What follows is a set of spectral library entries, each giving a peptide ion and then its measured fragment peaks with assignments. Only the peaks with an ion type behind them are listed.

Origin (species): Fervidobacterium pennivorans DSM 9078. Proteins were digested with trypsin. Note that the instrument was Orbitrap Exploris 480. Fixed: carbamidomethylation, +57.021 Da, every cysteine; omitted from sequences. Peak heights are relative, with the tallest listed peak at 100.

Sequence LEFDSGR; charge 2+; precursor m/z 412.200
120.080 26 Imm-F
158.092 10 y1-NH3
175.118 17 y1
215.113 4 y2-NH3
215.138 82 a2
225.121 4 b2-H2O
232.139 14 y2
243.133 31 b2
302.146 7 y3-NH3
319.171 69 y3
434.197 25 y4
564.241 3 y5-NH3
581.265 100 y5
692.300 10 y6-H2O
710.307 43 y6
Match confidence: near certain, 99%